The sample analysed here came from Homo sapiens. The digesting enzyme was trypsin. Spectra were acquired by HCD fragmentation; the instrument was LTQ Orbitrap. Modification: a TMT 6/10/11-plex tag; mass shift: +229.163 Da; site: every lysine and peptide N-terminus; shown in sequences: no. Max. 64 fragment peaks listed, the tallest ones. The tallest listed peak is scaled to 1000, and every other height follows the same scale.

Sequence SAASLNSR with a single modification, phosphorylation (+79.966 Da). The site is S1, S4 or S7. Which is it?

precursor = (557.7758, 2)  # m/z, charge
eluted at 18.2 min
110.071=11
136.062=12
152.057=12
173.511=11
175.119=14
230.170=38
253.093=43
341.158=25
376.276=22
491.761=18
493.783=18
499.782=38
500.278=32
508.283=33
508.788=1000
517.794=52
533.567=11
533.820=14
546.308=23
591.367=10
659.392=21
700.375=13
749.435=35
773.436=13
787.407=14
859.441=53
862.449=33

b4 at 546.308, b5 at 659.392 and b6 at 773.436 can be matched with the modification on S7, but not with it on S4. It is S7, and not S1, that fits b4 at 546.308, b5 at 659.392 and b6 at 773.436. The modification lies on S7, hence SAASLNS[Phospho]R.

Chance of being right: 99%
Fragment assignments:
175.119  y1
546.308  b4
659.392  b5
773.436  b6
700.375  y7-H3PO4
508.788  p-H3PO4++
230.170  tag ion